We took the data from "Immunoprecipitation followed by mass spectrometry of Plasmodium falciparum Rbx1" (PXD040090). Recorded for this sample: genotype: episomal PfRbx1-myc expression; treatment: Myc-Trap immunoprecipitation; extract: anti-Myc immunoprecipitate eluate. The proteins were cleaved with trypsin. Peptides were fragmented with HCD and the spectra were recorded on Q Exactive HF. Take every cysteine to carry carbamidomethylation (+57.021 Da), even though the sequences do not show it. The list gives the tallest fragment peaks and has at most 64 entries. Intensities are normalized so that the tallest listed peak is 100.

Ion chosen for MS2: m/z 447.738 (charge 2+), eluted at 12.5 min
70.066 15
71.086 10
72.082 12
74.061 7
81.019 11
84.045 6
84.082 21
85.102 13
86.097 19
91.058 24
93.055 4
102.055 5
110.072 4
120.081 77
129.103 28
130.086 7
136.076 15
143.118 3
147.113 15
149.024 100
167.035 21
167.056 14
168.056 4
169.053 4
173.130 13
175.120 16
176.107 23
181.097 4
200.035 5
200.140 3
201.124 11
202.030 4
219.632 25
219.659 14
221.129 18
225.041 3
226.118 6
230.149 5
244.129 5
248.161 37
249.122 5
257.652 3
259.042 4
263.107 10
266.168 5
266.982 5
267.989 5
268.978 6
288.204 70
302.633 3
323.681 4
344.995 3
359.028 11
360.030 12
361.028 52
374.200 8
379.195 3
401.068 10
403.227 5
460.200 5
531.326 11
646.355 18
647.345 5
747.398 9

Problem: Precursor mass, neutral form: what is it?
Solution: Neutral mass: 893.461 Da; formula: (m/z − 1.00728) × 2.

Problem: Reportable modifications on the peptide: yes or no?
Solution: The answer is no.

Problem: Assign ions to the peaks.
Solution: 175.120 = y1, 288.204 = y2, 403.227 = y3, 531.326 = y4, 266.168 = y4 2+, 646.355 = y5, 323.681 = y5 2+, 747.398 = y6, 374.200 = y6 2+, 249.122 = b2, 257.652 = y4-NH3 2+, 221.129 = a2, 74.061 = immonium T, 84.082 = immonium K-NH3, 86.097 = immonium L/I, 120.081 = immonium F

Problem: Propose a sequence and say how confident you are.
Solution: FTDKDIR
Match probability: 0.99